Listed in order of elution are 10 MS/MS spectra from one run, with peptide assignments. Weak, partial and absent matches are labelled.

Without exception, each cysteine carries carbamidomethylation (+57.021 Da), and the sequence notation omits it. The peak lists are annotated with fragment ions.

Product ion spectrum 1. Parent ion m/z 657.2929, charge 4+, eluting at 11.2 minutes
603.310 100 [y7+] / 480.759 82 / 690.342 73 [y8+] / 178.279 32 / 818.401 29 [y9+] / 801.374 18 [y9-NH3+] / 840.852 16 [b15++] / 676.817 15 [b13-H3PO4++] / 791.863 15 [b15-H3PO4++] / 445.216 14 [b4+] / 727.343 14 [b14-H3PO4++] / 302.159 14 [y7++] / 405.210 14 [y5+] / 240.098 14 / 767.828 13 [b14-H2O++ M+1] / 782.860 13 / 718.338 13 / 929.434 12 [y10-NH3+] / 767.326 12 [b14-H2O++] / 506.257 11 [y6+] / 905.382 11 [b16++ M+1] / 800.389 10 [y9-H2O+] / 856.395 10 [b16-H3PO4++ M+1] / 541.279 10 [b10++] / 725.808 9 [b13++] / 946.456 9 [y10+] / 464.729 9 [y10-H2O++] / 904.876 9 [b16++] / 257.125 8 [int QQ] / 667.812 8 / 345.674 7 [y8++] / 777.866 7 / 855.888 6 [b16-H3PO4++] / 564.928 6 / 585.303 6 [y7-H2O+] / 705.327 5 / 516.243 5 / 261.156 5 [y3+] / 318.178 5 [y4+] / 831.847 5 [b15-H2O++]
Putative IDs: {"RSSNPPARSQS[Phospho]SDTEQQSPTSGGGK": "low", "RSSNPPARSQSS[Phospho]DTEQQSPTSGGGK": "low"}
Localization is not certain.

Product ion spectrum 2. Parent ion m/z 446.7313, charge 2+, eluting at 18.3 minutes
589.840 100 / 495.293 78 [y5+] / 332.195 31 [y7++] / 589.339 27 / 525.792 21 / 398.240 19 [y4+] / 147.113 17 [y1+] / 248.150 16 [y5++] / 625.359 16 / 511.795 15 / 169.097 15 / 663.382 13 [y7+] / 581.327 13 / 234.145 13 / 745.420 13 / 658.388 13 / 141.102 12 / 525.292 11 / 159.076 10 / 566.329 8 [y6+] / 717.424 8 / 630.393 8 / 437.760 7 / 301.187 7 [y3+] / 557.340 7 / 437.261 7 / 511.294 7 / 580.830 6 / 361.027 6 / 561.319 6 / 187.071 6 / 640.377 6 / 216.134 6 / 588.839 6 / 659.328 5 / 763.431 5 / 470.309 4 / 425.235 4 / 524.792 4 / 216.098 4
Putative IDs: {"[Carbamyl]-GEPAPPPGK": "high"}

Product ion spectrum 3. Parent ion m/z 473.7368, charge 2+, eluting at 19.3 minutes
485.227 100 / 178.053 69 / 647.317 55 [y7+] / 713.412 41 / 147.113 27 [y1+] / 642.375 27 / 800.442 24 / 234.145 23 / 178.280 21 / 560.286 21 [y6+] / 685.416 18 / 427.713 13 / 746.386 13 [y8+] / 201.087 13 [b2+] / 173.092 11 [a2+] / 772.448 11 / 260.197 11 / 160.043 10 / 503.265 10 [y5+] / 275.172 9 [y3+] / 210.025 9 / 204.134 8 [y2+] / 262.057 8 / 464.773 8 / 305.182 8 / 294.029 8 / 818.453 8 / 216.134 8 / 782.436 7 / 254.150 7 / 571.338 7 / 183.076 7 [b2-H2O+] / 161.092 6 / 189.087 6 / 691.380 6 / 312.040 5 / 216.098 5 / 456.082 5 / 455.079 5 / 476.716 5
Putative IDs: {"EAVSGPMAGK": "very high"}

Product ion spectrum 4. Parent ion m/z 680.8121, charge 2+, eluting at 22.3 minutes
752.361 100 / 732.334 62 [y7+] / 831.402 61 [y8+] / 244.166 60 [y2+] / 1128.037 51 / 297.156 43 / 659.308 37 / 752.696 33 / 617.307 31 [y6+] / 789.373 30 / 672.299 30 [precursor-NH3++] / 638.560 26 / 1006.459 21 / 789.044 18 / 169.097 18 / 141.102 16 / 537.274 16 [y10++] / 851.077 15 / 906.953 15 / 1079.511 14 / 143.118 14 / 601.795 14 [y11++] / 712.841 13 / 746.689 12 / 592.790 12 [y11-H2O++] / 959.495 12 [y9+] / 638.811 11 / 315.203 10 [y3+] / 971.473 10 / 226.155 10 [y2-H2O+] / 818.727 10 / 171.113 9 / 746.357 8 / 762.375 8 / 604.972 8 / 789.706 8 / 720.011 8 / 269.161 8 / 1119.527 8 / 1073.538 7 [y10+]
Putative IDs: {"[Carbamyl]-DENKVDGMNAPK": "high"}

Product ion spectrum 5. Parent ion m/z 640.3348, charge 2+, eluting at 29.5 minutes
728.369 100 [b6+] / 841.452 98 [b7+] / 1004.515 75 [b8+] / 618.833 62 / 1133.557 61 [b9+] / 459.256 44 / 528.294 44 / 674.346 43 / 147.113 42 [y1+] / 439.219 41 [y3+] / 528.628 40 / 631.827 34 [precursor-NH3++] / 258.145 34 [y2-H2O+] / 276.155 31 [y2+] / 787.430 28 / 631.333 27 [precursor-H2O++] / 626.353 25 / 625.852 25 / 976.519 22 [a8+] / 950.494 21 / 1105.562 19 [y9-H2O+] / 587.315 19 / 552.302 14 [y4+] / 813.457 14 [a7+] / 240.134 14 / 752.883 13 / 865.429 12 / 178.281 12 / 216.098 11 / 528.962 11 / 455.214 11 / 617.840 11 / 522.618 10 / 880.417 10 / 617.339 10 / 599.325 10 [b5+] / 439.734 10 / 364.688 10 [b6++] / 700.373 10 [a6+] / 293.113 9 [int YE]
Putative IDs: {"[Carbamyl]-LRTANEIYEK": "moderate"}

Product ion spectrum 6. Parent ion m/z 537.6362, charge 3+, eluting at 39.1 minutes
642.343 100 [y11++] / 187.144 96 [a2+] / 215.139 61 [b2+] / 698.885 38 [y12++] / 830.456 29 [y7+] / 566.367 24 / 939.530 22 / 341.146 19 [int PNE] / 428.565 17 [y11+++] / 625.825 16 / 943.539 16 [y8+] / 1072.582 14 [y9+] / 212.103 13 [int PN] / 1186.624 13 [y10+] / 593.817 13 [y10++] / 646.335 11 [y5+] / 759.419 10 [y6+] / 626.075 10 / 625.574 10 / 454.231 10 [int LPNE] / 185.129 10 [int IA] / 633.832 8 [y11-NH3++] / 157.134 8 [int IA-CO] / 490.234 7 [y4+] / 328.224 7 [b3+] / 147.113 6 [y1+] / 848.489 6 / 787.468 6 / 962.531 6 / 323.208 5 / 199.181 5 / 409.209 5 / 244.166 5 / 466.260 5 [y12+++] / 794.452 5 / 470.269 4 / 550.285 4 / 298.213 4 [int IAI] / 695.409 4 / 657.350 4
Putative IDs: {"TLLPNEIAIRPMDK": "high"}

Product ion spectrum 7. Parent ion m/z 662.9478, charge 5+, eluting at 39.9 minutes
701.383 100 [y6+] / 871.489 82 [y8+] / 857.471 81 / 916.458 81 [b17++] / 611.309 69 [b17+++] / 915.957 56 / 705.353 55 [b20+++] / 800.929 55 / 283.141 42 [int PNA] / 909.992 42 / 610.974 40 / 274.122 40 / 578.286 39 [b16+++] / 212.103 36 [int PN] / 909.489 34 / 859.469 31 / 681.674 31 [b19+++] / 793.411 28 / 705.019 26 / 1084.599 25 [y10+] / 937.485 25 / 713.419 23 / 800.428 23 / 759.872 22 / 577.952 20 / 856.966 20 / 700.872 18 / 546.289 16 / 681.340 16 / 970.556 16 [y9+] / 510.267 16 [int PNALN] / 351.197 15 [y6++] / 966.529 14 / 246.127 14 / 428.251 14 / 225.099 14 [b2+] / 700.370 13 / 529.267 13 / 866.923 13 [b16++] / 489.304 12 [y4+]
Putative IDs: {"HSPSHPVGPKPHLDN[Deamidated]MVPNALNVGLPDLQTK": "low", "HSPSHPVGPKPHLDNMVPNALNVGLPDLQTK with an M+1 precursor": "very low"}
The 1 Da shift has two readings: isotope or deamidation.

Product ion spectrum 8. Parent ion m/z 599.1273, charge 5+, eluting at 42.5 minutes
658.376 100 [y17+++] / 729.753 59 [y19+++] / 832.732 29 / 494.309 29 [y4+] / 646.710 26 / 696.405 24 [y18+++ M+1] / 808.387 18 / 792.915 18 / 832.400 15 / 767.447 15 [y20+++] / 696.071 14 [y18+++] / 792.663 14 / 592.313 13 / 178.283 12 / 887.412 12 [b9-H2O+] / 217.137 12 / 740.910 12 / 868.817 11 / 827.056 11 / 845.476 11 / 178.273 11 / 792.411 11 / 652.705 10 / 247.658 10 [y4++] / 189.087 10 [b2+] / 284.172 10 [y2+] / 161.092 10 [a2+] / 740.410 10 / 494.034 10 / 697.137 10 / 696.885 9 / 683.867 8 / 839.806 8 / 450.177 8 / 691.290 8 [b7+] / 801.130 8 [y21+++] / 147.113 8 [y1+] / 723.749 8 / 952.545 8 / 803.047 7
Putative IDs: {"TSQASDTLTIPLSRLCVPRSEALPLHK with an M+1 precursor": "high"}

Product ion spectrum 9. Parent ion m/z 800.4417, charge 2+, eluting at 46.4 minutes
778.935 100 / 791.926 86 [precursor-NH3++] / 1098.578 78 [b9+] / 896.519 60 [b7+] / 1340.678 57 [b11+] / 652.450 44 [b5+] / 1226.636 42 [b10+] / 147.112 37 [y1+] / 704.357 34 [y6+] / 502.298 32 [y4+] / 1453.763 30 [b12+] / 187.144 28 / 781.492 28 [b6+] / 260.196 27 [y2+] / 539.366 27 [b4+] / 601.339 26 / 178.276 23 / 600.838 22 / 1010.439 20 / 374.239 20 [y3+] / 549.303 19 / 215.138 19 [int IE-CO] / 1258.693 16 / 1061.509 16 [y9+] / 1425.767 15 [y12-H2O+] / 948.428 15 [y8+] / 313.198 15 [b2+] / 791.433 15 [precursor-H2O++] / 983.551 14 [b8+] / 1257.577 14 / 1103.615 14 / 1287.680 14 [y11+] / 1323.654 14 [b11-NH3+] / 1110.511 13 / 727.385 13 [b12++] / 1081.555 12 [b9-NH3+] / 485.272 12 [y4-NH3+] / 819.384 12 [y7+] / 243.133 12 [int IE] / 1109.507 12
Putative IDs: {"[Carbamyl]-LRILIEDSDQNLK": "moderate"}

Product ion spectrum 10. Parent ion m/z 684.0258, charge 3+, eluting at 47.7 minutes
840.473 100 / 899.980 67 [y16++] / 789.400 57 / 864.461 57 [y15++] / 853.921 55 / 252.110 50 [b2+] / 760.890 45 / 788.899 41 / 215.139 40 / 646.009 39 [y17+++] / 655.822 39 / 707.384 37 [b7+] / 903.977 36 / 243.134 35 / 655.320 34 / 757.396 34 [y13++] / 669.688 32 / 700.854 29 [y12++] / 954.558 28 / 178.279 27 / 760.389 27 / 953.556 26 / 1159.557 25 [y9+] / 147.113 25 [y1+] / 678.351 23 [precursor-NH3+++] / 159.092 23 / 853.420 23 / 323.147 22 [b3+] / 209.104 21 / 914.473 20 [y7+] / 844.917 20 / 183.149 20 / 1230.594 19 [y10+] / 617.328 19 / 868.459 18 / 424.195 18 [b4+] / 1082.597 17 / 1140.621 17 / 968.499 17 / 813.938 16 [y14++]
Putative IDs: {"[Carbamyl]-AHATLLGLANMETRYFAK": "moderate"}

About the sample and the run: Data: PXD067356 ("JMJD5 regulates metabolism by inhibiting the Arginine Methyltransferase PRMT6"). Species in the dataset: Homo sapiens and Mus musculus. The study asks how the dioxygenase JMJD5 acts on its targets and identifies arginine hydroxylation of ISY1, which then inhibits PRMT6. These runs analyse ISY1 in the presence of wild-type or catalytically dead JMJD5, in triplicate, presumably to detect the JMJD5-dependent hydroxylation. The enzyme used for digestion was trypsin. Instrument: Orbitrap Fusion Lumos (fragmentation by HCD).